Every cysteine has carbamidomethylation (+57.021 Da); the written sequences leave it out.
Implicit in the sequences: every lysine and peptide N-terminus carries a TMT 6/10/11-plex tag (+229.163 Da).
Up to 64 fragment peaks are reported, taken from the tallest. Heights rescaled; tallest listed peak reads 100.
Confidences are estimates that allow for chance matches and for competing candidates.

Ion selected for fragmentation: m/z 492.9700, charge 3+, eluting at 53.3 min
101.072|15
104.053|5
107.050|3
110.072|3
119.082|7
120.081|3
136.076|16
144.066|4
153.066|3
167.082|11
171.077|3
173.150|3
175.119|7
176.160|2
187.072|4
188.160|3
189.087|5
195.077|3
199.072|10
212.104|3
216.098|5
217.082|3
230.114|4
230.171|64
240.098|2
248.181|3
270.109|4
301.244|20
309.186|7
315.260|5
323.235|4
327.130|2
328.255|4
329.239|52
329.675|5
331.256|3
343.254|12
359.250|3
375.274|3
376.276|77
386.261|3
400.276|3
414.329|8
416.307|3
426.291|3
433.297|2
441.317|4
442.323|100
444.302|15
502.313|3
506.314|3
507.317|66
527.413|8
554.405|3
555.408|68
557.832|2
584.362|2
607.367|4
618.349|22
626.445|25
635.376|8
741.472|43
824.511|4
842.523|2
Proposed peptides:
  VLIADTQMK: 0.99
Chemical formula: C60[13C]8H119N13[15N]2O18S; Precursor mass error: +6.4 ppm; Intensity explained: 78%; Backbone bonds with an ion: 8 of 8; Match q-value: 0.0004; Protein match: Titin (Ttn, A2ASS6); Observed mass: 1475.888 Da; Order not shown by the fragments: none
Annotated peaks: 376.276 -> y1+, 507.317 -> y2+, 635.376 -> y3+, 329.239 -> b1+, 442.323 -> b2+, 555.408 -> b3+, 626.445 -> b4+, 741.472 -> b5+, 842.523 -> b6+, 359.250 -> y1-NH3+, 618.349 -> y3-NH3+, 824.511 -> b6-H2O+, 301.244 -> a1+, 414.329 -> a2+, 527.413 -> a3+, 187.072 -> int AD, 189.087 -> int DT-CO, 199.072 -> int DT-H2O, 212.104 -> int TQ-H2O, 217.082 -> int DT, 230.114 -> int TQ, 101.072 -> immonium Q, 104.053 -> immonium M, 230.171 -> cleaved tag

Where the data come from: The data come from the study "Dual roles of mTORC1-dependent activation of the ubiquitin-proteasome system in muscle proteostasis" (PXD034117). The biological material was derived from Mus musculus. Digest: trypsin. The instrument used was Q Exactive HF.